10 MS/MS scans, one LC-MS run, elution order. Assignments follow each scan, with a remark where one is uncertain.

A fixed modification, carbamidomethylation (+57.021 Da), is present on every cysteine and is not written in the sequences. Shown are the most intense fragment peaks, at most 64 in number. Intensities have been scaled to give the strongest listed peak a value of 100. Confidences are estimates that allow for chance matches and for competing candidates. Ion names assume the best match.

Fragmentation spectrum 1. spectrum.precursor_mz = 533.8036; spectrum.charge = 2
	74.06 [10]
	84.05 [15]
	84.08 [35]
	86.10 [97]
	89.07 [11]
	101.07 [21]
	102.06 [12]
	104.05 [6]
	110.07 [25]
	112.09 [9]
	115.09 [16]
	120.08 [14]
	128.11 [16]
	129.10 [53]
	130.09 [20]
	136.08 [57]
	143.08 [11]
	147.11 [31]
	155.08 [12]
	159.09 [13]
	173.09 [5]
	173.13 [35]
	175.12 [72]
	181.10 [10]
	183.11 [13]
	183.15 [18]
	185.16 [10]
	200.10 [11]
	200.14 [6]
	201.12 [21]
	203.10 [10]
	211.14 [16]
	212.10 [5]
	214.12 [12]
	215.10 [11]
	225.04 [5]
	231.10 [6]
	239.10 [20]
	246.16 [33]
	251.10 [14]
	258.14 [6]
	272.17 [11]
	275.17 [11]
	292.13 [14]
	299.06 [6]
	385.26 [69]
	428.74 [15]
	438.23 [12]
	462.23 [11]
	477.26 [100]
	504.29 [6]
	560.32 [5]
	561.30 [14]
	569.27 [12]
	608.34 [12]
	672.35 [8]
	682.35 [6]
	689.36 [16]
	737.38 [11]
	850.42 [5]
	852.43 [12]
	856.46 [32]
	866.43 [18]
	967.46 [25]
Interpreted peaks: 477.26 y10++ | 86.10 Imm-L/I | 175.12 y1 | 385.26 y3 | 84.08 Imm-K-NH3 | 856.46 y9 | 183.15 a2 | 211.14 b2 | 428.74 y9++ | 438.23 b10-NH3++ | 112.09 Imm-R-NH3 | 682.35 b8 | 212.10 internal-PGG
What it could be:
1) LPGGGGKDPLR	strong, 90%

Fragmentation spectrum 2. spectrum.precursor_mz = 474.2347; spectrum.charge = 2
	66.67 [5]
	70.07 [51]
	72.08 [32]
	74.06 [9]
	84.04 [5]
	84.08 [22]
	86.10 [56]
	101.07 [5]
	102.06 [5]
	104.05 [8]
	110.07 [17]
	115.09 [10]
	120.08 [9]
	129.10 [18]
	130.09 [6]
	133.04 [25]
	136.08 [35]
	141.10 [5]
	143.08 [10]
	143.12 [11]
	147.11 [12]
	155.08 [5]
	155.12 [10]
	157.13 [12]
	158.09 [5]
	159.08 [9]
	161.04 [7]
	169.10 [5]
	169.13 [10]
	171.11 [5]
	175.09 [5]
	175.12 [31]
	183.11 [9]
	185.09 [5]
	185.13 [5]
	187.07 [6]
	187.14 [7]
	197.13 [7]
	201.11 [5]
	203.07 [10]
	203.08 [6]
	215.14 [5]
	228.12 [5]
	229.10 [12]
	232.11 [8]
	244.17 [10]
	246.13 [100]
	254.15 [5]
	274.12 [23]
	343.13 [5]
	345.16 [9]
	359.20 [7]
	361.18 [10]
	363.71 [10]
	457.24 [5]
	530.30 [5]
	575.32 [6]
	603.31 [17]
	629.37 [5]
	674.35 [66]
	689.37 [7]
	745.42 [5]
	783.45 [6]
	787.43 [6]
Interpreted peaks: 246.13 a2 | 674.35 y6 | 86.10 Imm-L/I | 175.12 y1 | 133.04 a1 | 274.12 b2 | 603.31 y5 | 157.13 internal-LA-CO | 143.12 internal-LG-CO | 361.18 y3 | 345.16 b3 | 159.08 internal-GE-CO | 787.43 y7 | 187.07 internal-GE | 102.06 Imm-E | 185.13 internal-LA | 84.04 Imm-E-H2O | 171.11 internal-LG | 457.24 y4-NH3 | 158.09 y1-NH3
What it could be:
1) CLAELGER	very strong, 99%

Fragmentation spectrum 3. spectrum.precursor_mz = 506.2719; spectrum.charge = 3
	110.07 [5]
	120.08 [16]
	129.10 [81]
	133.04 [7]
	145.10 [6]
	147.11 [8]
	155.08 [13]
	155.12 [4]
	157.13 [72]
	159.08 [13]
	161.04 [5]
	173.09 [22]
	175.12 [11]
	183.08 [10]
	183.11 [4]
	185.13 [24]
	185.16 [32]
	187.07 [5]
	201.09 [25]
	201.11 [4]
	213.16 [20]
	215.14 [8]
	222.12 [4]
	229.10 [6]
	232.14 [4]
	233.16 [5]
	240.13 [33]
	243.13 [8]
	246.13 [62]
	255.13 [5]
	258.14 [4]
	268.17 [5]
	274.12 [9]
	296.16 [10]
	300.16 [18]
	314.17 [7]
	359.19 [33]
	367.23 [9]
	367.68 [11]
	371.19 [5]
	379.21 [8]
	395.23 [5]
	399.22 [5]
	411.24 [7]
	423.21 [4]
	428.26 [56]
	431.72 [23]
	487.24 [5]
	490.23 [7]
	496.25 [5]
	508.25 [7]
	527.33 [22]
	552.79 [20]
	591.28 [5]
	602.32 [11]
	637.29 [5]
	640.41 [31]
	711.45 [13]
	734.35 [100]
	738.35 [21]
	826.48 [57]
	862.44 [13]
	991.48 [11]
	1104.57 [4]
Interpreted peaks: 734.35 y6 | 201.09 b2 | 431.72 y7++ | 173.09 a2 | 552.79 y9++ | 120.08 Imm-F | 862.44 y7 | 367.68 y6++ | 175.12 y1 | 602.32 y10++ | 991.48 y8 | 296.16 b3-H2O | 183.08 b2-H2O | 379.21 y3 | 508.25 y4 | 314.17 b3 | 395.23 b4-H2O | 496.25 y8++ | 487.24 y8-H2O++ | 637.29 y5 | 232.14 y2 | 423.21 y7-NH3++ | 1104.57 y9
What it could be:
1) EALVLEKPEEFGR	very strong, 99%
Apparently also in the isolation window: ALDALVPVGR, 2+, precursor 505.80. Ions: 185.13 b2 | 300.16 b3 | 428.26 y4 | 527.33 y5 | 640.41 y6 | 711.45 y7 | 826.48 y8

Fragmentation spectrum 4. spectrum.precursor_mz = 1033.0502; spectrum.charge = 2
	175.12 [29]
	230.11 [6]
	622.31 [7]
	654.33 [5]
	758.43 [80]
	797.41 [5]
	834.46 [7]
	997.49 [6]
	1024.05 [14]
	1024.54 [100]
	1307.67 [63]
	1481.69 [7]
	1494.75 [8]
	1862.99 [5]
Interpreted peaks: 1024.54 precursor-NH3++ | 758.43 y6 | 1307.67 b13 | 175.12 y1 | 1024.05 precursor-H2O++ | 834.46 b8 | 622.31 b6
What it could be:
1) RAGAHEVLLSTGDWVAQVR	weak, 60%

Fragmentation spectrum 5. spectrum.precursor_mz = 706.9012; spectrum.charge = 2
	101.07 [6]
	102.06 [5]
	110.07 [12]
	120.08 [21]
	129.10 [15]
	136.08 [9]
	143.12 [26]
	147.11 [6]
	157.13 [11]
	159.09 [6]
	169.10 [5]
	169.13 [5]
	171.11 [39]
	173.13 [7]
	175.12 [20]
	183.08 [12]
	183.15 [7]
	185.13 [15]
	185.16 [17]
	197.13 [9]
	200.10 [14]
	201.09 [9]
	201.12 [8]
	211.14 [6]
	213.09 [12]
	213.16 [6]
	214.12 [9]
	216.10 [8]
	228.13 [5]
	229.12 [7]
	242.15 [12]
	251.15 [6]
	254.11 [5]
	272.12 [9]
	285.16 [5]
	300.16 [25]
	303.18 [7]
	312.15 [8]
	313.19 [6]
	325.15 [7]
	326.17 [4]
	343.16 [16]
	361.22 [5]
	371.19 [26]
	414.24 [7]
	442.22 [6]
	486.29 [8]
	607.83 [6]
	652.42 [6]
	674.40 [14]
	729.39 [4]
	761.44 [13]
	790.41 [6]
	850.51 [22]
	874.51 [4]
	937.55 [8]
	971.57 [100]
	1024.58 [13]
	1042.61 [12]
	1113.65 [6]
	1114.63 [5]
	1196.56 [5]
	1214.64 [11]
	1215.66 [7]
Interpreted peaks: 971.57 y9 | 171.11 b2 | 371.19 b4 | 143.12 a2 | 300.16 b3 | 120.08 Imm-F | 175.12 y1 | 674.40 y6 | 761.44 y7 | 1042.61 y10 | 183.08 internal-EA-H2O | 201.09 internal-EA | 272.12 internal-EAA | 201.12 internal-LS | 486.29 y9++ | 183.15 internal-PL-CO | 173.13 internal-LS-CO | 229.12 internal-VE | 1113.65 y11 | 211.14 internal-PL | 254.11 internal-EAA-H2O | 102.06 Imm-E | 169.10 internal-AP | 874.51 y8
What it could be:
1) AVEAAPLSPGFVVR	very strong, 99%

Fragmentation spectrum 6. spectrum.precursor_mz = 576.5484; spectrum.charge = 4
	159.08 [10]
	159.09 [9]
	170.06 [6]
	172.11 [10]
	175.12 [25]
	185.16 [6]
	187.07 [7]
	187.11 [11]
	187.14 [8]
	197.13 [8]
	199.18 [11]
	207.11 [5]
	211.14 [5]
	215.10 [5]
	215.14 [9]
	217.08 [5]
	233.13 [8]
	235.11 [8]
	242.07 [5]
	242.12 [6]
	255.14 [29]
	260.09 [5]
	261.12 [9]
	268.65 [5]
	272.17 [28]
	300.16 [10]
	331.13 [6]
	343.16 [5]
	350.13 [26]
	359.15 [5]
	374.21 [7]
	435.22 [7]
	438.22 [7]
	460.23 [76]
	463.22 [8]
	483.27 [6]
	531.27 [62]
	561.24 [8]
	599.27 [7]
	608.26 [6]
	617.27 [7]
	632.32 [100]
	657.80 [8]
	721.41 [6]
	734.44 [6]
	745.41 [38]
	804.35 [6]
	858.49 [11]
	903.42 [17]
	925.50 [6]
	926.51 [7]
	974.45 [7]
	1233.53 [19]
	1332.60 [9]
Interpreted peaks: 632.32 y6 | 460.23 y4 | 531.27 y5 | 745.41 y7 | 255.14 y2-NH3 | 272.17 y2 | 175.12 y1 | 1233.53 b12 | 903.42 b8 | 187.11 internal-DV-CO | 858.49 y8 | 159.08 b2 | 1332.60 b13 | 215.14 internal-IT | 159.09 Imm-W | 561.24 b5 | 657.80 b13-H2O++ | 197.13 internal-IT-H2O | 187.14 internal-IT-CO | 617.27 b12++ | 974.45 b9 | 804.35 b7 | 331.13 internal-AGSD | 608.26 b12-H2O++ | 242.12 b3-H2O | 359.15 internal-GSDV | 217.08 internal-TD | 343.16 internal-DVAG | 260.09 internal-GSD | 242.07 internal-GSD-H2O | 215.10 internal-DV
What it could be:
1) GTTDWKDVAGSDVIIITAGMPR	very strong, 99%

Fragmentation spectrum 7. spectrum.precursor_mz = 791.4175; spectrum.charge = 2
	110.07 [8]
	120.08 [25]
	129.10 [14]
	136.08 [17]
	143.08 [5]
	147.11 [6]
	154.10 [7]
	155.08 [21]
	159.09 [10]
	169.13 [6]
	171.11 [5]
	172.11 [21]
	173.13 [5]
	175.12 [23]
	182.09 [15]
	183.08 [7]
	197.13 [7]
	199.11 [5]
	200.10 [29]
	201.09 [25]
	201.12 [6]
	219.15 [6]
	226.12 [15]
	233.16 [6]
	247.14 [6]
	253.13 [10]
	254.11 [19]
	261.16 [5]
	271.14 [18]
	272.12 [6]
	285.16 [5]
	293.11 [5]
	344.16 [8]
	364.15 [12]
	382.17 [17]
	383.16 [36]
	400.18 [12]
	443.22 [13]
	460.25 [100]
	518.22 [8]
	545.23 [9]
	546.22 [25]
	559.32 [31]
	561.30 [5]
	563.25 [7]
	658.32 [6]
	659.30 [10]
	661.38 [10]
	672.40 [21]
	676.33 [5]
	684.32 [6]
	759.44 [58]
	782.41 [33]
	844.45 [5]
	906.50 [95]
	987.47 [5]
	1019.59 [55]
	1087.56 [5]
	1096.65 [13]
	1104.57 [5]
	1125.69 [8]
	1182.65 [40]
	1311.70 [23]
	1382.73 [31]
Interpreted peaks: 460.25 y4 | 906.50 y8 | 759.44 y7 | 1019.59 y9 | 1182.65 y10 | 383.16 b4-NH3 | 782.41 precursor-H2O++ | 1382.73 y12 | 559.32 y5 | 200.10 b2 | 120.08 Imm-F | 201.09 internal-AE | 546.22 b5-NH3 | 1311.70 y11 | 175.12 y1 | 172.11 a2 | 672.40 y6 | 254.11 b3-NH3 | 271.14 b3 | 382.17 b4-H2O | 136.08 Imm-Y | 182.09 b2-H2O | 443.22 y4-NH3 | 364.15 internal-AEY | 400.18 b4 | 253.13 b3-H2O | 659.30 b6-NH3 | 545.23 b5-H2O | 183.08 b2-NH3 | 563.25 b5 | 197.13 internal-VP | 658.32 b6-H2O | 233.16 internal-LF-CO | 169.13 internal-VP-CO | 201.12 internal-SL | 261.16 internal-LF | 143.08 internal-AA | 173.13 internal-SL-CO | 1104.57 b10-H2O | 293.11 internal-EY | 676.33 b6
What it could be:
1) QAAEYLFSLVPSTR	very strong, 99%

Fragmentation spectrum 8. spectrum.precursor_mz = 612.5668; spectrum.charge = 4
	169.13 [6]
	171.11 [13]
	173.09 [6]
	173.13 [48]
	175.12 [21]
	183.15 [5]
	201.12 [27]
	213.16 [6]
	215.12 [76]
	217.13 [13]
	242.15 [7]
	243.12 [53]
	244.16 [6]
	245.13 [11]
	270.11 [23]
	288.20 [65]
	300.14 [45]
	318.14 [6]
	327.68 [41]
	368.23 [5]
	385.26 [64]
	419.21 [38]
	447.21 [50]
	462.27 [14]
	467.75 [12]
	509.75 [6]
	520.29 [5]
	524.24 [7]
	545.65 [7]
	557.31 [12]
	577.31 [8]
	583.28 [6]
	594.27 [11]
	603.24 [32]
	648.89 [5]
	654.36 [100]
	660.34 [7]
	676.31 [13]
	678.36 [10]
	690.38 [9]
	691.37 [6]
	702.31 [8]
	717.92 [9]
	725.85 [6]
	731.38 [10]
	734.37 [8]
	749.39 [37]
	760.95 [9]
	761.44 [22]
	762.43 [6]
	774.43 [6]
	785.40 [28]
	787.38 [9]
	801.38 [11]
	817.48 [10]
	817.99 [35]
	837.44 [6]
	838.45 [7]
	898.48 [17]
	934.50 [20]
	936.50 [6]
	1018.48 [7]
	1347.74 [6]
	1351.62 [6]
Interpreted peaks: 654.36 y6 | 288.20 y2 | 385.26 y3 | 327.68 y6++ | 749.39 b8 | 603.24 internal-PGDFAD | 785.40 y7 | 270.11 internal-PGD | 175.12 y1 | 898.48 y8 | 676.31 b14++ | 557.31 y5 | 678.36 b7 | 731.38 b8-H2O | 577.31 internal-PHISAA | 660.34 b7-H2O | 242.15 a3 | 1018.48 b11 | 583.28 b12++ | 509.75 b11++ | 1351.62 b14 | 725.85 b15++ | 173.09 b2 | 368.23 y3-NH3 | 520.29 b5
What it could be:
1) ATPHISAAPGDFADVVLMPGDPLR	very strong, 99%

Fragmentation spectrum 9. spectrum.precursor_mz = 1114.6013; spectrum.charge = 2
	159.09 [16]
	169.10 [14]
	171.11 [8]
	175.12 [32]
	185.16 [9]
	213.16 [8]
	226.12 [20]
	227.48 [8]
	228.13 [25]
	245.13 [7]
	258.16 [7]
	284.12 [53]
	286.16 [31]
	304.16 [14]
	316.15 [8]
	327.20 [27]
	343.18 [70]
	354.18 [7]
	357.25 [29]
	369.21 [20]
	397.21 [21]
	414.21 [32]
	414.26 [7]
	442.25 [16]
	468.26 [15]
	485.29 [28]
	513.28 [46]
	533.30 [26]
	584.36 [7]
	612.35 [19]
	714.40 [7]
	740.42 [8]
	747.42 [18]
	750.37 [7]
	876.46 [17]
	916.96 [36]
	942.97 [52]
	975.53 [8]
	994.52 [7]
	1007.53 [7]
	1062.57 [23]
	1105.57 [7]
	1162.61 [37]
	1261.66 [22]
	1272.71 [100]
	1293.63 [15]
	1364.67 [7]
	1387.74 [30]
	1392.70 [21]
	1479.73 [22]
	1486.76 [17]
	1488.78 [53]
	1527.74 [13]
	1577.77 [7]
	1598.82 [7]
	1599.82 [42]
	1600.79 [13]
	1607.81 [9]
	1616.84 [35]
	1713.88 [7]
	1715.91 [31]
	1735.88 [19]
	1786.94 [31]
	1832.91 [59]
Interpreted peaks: 1272.71 y12 | 343.18 b3 | 1488.78 y14 | 513.28 b5 | 1599.82 y15-NH3 | 1616.84 y15 | 286.16 b2 | 1786.94 y17 | 1715.91 y16 | 1387.74 y13 | 485.29 a5 | 327.20 internal-GVAV | 533.30 y5 | 228.13 internal-VQ | 1062.57 y10 | 612.35 b6 | 1735.88 b17-NH3 | 747.42 y7 | 876.46 y8 | 442.25 b4 | 159.09 Imm-W | 171.11 internal-VA | 740.42 b7 | 975.53 y9 | 316.15 internal-SVE | 258.16 a2 | 1598.82 y15-H2O
What it could be:
1) VWGVAVQTDPLSVETLGDTLK	strong, 90%

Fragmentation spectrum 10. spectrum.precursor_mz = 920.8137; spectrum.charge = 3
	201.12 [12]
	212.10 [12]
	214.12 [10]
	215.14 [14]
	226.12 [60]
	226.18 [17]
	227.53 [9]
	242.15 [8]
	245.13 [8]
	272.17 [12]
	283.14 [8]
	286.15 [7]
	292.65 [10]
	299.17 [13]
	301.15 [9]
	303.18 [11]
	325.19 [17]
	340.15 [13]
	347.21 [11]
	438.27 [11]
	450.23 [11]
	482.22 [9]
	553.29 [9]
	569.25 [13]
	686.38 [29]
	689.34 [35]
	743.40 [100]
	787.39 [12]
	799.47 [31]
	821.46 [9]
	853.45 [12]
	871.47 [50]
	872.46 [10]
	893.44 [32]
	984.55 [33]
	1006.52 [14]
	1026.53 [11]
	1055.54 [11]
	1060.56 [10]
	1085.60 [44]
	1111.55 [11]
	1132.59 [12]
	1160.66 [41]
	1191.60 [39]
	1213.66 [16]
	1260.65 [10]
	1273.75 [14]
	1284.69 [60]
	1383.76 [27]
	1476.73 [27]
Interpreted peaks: 743.40 y7 | 1284.69 y12 | 871.47 y8 | 1085.60 y10 | 1191.60 b13 | 689.34 b14++ | 984.55 y9 | 893.44 b10 | 686.38 y6 | 1476.73 b15 | 1383.76 y13 | 325.19 internal-PVGA | 1213.66 y11 | 1006.52 b11 | 215.14 internal-TL | 299.17 internal-LGQ | 569.25 b6 | 340.15 b3 | 853.45 y8-H2O | 347.21 y3 | 438.27 internal-PVGAL | 482.22 b5 | 301.15 internal-AQT | 242.15 internal-LQ | 283.14 internal-QGP | 286.15 internal-WV
What it could be:
1) MAHAASPVGALGQWVAQTLQGPLETAR	very strong, 99%

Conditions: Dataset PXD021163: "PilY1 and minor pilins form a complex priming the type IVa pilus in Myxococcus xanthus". Derived from Myxococcus xanthus DK 1622. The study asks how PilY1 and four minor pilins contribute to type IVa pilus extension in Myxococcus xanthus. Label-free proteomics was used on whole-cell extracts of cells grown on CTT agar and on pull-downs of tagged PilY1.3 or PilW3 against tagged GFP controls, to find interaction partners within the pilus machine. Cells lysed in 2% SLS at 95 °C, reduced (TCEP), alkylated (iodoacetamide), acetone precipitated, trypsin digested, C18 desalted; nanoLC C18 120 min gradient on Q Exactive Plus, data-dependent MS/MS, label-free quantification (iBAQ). Sample details: strain: DK1622 derivative. Cleaved with trypsin.